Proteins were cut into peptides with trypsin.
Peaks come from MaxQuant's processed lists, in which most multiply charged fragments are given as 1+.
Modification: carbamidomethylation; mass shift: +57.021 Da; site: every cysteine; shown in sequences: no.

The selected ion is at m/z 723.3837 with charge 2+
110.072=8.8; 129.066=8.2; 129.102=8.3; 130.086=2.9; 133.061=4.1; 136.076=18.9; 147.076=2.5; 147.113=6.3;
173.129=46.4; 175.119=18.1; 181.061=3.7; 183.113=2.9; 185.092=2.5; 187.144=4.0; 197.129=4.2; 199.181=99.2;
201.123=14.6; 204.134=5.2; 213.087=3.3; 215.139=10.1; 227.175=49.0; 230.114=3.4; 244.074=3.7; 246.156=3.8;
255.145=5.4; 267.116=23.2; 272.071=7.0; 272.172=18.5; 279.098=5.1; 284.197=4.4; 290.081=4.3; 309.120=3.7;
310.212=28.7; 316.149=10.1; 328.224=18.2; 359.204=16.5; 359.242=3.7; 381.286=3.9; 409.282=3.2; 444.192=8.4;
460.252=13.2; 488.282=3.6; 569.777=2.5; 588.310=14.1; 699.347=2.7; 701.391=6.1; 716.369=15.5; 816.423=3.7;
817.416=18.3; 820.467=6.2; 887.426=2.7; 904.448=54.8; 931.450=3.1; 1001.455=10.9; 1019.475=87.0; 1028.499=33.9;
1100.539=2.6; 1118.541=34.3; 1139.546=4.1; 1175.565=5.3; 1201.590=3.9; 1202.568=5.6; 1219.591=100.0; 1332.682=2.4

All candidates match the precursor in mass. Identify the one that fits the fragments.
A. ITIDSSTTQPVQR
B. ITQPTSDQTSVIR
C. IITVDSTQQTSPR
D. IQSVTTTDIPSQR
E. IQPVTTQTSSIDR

Answer: C
Matching b and y ions: 5 for A, 3 for B, 14 for C, 3 for D and 2 for E.

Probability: 99%
Peak identities: TV-CO internal (173.13), y1 (175.12), TV-H2O internal (183.11), SP internal (185.09), IT-CO internal (187.14), IT-H2O internal (197.13), a2 (199.18), TV internal (201.12), IT internal (215.14), b2 (227.18), TQ internal (230.11), y2-NH3 (255.15), y2 (272.17), b3-H2O (310.21), TVD internal (316.15), b3 (328.22), y3 (359.20), b4-H2O (409.28), y4 (460.25), y5 (588.31), y6-NH3 (699.35), y6 (716.37), y7 (817.42), y8-NH3 (887.43), y8 (904.45), y9 (1019.48), y10-H2O (1100.54), y10 (1118.54), y11-H2O (1201.59), y11-NH3 (1202.57), y11 (1219.59), y12 (1332.68)